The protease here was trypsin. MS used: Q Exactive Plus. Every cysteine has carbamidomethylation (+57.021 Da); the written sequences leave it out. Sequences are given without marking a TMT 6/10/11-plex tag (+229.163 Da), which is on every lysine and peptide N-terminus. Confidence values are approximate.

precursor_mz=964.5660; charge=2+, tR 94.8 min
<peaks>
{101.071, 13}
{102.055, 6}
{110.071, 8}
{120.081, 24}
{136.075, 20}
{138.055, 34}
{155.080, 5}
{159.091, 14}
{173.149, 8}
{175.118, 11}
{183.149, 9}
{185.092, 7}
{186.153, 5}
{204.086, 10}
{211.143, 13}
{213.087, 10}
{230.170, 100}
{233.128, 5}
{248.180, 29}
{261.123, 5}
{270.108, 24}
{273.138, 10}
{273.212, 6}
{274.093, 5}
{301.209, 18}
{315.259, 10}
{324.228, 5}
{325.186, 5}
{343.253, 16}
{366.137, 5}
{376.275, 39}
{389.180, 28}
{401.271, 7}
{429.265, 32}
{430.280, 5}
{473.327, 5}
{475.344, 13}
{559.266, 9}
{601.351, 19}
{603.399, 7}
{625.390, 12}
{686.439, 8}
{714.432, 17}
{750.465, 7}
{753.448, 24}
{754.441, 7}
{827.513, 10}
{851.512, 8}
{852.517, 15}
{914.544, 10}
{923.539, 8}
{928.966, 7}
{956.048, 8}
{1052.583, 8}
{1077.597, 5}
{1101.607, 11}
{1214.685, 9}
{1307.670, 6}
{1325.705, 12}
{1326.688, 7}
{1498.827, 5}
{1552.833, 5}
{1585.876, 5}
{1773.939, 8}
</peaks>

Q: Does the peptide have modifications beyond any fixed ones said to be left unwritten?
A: No, there is none to report.

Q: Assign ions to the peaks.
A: 376.275 y(1), 475.344 y(2), 603.399 y(3), 750.465 y(4), 851.512 y(5), 1101.607 y(7), 1214.685 y(8), 1498.827 y(11), 1585.876 y(12), 343.253 b(1), 430.280 b(2), 601.351 b(4), 714.432 b(5), 827.513 b(6), 914.544 b(7), 1077.597 b(8), 1325.705 b(10), 1552.833 b(12), 315.259 a(1), 686.439 a(5), 956.048 precursor-NH3²⁺, 101.071 imm Q, 120.081 imm F, 136.075 imm Y, 230.170 intact tag

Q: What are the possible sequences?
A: {"LSGNILSYTFQVK": "secure"}

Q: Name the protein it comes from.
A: Complement component C7 (C7, A0A8P0T2K7), residues 179 to 191; the same sequence is also encoded elsewhere (other genes: 7).

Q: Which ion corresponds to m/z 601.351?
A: m/z 601.351 is due to b(4), that is, the first 4 residues (LSGN), charge 1+.